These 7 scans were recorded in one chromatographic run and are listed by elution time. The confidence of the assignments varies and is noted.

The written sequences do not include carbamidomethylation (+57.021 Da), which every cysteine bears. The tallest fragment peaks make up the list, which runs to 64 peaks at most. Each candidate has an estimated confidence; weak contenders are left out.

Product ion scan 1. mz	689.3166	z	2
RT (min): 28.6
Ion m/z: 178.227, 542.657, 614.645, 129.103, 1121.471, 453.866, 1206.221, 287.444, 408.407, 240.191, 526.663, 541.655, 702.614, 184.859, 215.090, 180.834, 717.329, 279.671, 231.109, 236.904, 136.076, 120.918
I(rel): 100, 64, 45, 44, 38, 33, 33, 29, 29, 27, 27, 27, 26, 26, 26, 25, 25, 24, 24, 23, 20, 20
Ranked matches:
#1 KQNYNCPYYK (confidence 60%)
Measured neutral mass: 1376.619 Da
Fragment matches: y1-H2O 129.10, imm Y 136.08, y8 1121.47

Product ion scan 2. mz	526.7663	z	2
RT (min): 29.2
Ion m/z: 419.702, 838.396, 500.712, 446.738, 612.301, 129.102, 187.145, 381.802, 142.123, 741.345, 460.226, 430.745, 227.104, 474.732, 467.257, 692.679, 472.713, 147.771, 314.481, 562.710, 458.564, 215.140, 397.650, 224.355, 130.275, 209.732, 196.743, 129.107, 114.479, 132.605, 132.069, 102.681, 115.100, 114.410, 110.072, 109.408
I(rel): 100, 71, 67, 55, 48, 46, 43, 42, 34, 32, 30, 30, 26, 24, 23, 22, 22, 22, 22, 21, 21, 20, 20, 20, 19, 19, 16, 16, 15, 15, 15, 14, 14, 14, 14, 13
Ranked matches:
#1 ITPETYNSK (confidence 75%)
Measured neutral mass: 1051.518 Da
Fragment matches: y1-H2O 129.10, a2 187.15, b2 215.14, y7 2+ 419.70, y5 612.30, y6 741.35, y7 838.40

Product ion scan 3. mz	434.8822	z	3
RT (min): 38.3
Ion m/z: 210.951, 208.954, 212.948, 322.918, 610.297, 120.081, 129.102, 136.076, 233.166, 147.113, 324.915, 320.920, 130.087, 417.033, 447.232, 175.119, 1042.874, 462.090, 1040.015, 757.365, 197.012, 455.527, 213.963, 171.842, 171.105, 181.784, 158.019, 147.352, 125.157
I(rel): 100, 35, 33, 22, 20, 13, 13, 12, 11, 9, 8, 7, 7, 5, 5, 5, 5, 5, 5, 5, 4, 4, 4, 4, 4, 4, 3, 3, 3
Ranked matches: unassigned
Measured neutral mass: 1301.625 Da

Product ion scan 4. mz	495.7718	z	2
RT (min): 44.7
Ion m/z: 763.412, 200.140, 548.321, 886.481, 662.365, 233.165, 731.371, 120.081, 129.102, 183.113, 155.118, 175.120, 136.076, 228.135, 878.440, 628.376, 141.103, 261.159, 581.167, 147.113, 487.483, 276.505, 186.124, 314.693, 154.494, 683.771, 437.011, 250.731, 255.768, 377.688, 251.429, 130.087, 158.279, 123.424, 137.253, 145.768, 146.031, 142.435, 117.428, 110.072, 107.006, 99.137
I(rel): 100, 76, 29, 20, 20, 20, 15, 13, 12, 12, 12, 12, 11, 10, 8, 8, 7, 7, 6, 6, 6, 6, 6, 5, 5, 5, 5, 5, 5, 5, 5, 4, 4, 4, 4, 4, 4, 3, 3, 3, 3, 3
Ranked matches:
#1 NITNPYLR (confidence 65%)
Measured neutral mass: 989.529 Da
Fragment matches: imm Y 136.08, y1 175.12, a2 200.14, b2 228.14, y4 548.32, y5 662.37, y6 763.41

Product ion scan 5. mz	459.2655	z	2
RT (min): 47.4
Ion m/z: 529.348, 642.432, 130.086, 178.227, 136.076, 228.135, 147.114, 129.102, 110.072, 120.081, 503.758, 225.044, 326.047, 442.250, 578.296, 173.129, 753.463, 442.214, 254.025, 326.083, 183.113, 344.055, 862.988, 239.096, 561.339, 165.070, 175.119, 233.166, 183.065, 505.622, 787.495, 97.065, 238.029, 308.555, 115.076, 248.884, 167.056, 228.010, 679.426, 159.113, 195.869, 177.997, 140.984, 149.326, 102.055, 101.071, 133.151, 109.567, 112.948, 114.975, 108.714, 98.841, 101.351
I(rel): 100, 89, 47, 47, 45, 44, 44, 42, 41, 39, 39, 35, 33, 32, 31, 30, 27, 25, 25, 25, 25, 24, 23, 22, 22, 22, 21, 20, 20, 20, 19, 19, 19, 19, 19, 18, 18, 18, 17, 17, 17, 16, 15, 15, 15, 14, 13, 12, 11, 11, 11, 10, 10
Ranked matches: none found
Measured neutral mass: 916.516 Da

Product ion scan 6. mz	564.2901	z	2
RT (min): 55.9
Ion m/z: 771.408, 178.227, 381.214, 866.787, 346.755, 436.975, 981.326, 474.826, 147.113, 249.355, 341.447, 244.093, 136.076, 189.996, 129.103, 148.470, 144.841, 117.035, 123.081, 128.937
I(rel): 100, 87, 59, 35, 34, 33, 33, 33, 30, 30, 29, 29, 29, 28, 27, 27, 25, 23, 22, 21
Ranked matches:
#1 ENIYNISFK (confidence 75%)
Measured neutral mass: 1126.566 Da
Fragment matches: y1-H2O 129.10, imm Y 136.08, y1 147.11, b2 244.09, y3 381.21, y6 771.41

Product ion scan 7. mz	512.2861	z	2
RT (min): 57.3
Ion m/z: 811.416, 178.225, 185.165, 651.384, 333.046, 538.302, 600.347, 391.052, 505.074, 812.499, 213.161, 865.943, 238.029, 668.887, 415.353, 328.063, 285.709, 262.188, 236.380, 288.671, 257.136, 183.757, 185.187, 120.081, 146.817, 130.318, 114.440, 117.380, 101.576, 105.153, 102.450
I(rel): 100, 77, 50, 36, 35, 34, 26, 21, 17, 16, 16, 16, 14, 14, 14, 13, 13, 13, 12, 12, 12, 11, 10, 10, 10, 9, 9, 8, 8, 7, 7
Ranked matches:
#1 VICLSYLR (confidence 70%)
Measured neutral mass: 1022.558 Da
Fragment matches: a2 185.17, b2 213.16, y4 538.30, y5 651.38, y6 811.42

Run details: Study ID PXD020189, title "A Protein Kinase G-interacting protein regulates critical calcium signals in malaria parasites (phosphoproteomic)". Taxon: Plasmodium berghei ANKA. The sample: strain: ANKA. Digested with trypsin. Data were collected on Orbitrap Fusion Lumos.